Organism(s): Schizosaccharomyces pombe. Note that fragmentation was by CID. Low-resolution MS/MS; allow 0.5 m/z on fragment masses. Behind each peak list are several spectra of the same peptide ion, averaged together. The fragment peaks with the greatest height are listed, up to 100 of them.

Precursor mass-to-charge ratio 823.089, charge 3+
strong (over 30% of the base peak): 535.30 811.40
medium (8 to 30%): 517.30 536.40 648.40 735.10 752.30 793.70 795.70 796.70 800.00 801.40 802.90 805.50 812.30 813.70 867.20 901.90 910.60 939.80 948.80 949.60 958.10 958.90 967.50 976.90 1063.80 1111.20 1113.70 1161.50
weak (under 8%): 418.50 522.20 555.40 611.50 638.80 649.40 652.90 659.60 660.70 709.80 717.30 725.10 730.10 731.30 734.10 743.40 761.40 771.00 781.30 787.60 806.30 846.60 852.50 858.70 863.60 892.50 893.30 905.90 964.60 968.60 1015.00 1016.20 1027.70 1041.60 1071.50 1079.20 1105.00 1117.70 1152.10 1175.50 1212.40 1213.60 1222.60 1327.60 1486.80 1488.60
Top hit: QLVSSELLHM[Oxidation]TTFTQSLPSGFK, probability 0.99
Modified residues: oxidation on M10
Molecular formula: C110H175N27O35S
Backbone bonds with an ion: 9 of 21
From protein: Nucleoporin nup184 (nup184, Q9P7M8)
Position in protein: 477-498
Marked peaks: y5-H2O = 517.30; y5 = 535.30; y5 13C = 536.40; y6 = 648.40; y6 13C = 649.40; y7-H2O = 717.30; y7 = 735.10; b13^2+ = 752.30; b14-H2O^2+ = 793.70; b14^2+ = 802.90; b15^2+ = 867.20; b16-NH3^2+ or b16-H2O^2+ = 901.90; b16^2+ = 910.60; b17-H2O^2+ = 958.10; y17^2+ = 976.90; y19^2+ = 1063.80; y20^2+ = 1113.70; y11 = 1212.40